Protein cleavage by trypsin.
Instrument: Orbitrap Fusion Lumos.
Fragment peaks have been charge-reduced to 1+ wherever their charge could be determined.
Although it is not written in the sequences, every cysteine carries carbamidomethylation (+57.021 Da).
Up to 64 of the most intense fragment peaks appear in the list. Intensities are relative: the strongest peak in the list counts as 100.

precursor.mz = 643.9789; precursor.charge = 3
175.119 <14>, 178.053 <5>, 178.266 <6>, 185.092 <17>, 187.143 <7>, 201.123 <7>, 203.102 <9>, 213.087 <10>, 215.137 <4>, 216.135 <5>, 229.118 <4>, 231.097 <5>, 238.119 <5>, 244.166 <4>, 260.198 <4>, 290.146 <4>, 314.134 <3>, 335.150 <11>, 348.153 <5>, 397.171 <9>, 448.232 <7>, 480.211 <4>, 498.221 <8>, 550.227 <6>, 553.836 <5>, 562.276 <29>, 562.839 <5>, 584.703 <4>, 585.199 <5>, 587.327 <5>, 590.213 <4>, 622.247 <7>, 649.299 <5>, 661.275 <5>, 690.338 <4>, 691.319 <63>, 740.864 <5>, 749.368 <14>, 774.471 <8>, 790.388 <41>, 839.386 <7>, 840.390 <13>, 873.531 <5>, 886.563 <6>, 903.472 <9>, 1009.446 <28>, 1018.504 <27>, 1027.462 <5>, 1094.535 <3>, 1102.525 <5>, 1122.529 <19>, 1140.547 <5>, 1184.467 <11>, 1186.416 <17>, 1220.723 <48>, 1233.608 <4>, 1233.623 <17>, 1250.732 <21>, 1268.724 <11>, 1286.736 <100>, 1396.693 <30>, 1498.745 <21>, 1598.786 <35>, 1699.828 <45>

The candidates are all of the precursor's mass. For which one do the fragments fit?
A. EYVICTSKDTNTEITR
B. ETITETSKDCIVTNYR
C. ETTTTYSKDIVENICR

Answer C: ETTTTYSKDIVENICR. b and y ions matched: 1 for A, 3 for B and 16 for C.

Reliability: near certain
Matched peaks: 175.12 is y_1; 201.12 is internal DI-CO; 203.10 is a_2; 213.09 is b_2-H2O; 216.14 is internal SK; 229.12 is internal DI; 231.10 is b_2; 314.13 is b_3-H2O; 335.15 is y_2; 448.23 is y_3; 562.28 is y_4; 690.34 is y_11-NH3++; 691.32 is y_5; 740.86 is y_12-NH3++; 749.37 is y_12++; 790.39 is y_6; 903.47 is y_7; 1009.45 is b_9-H2O; 1018.50 is y_8; 1027.46 is b_9; 1122.53 is b_10-H2O; 1140.55 is b_10; 1233.62 is y_10; 1396.69 is y_11; 1598.79 is y_13; 1699.83 is y_14